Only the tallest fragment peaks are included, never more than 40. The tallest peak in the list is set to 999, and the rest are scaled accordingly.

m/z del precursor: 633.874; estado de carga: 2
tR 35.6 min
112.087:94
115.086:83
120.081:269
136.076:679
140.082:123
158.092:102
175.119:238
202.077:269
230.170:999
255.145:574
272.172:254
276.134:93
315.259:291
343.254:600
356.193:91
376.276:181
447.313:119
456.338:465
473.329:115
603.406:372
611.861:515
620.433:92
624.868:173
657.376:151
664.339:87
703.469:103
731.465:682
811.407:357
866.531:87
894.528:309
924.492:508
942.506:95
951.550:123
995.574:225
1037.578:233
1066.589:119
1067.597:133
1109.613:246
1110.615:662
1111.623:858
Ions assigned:
  175.119 y(1) +R
  272.172 y(2) +P
  664.339 y(5) +QYT
  811.407 y(6) +F
  924.492 y(7) +I
  343.254 b(1) +(tmt)-L
  456.338 b(2) +I
  603.406 b(3) +F
  731.465 b(4) +Q
  894.528 b(5) +Y
  995.574 b(6) +T
  158.092 y(1)-NH3
  255.145 y(2)-NH3
  356.193 y(3)-NH3
  315.259 a(1)
  703.469 a(4)
  866.531 a(5)
  624.868 p-H2O(2+)
  276.134 internal FQ
  112.087 imm(R-NH3)
  120.081 imm(F)
  136.076 imm(Y)
  230.170 whole tag
Putative IDs:
* (tmt)-LIFQYTPR, confident
Mods: a TMT 6/10/11-plex tag on the N-terminus | Molecular formula: C58[13C]4H96N13[15N]O14 | Monoisotopic mass: 1265.7335 Da | Matched intensity: 65% | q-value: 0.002 | Precursor neutral mass: 1265.733 Da | Order taken from the database: none

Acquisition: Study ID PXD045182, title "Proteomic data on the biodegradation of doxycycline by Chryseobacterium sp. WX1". The sample originates from Chryseobacterium sp. P567. The sample: strain: WX1; material: cells; time: 24 h; medium: doxycycline degradation medium. Protease used: trypsin. Fragmentation: HCD; instrument: Orbitrap Exploris 480.